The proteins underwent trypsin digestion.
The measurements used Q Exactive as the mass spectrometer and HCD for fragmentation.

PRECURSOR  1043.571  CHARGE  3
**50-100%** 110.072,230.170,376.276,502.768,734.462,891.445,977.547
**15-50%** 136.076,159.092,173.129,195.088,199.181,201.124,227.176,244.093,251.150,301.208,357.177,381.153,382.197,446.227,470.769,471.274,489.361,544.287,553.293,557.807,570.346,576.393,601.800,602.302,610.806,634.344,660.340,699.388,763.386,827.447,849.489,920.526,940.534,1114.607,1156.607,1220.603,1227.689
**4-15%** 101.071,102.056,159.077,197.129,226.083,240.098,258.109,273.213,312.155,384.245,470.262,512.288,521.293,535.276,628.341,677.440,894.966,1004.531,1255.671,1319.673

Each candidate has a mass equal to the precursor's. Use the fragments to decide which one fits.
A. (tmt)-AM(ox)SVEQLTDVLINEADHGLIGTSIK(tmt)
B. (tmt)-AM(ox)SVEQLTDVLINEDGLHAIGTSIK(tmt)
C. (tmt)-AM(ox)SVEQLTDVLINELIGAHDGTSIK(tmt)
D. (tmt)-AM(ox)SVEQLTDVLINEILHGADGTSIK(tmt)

Candidate D.

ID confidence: 99%
Peak annotations: 376.276 = y1 +K(tmt), 489.361 = y2 +I, 576.393 = y3 +S, 677.440 = y4 +T, 734.462 = y5 +G, 849.489 = y6 +D, 920.526 = y7 +A, 977.547 = y8 +G, 1114.607 = y9 +H, 557.807 = y9++, 1227.689 = y10 +L, 301.208 = b1 +(tmt)-A, 535.276 = b3 +M(ox)S, 634.344 = b4 +V, 763.386 = b5 +E, 891.445 = b6 +Q, 1004.531 = b7 +L, 1220.603 = b9 +TD, 1319.673 = b10 +V, 384.245 = b2-CH4SO, 471.274 = b3-CH4SO, 570.346 = b4-CH4SO, 699.388 = b5-CH4SO, 827.447 = b6-CH4SO, 940.534 = b7-CH4SO, 1156.607 = b9-CH4SO, 1255.671 = b10-CH4SO, 273.213 = a1, 159.077 = internal-GT, 173.129 = internal-SI-CO, 195.088 = internal-HG, 199.181 = internal-LI-CO, 201.124 = internal-SI, 226.083 = internal-NE-H2O, 227.176 = internal-LI, 240.098 = internal-EQ-H2O, 244.093 = internal-NE, 251.150 = internal-LH, 258.109 = internal-EQ, 357.177 = internal-VEQ, 381.153 = internal-HGAD, 470.262 = internal-VEQL, 101.071 = Q immonium, 102.056 = E immonium, 110.072 = H immonium, 230.170 = intact tag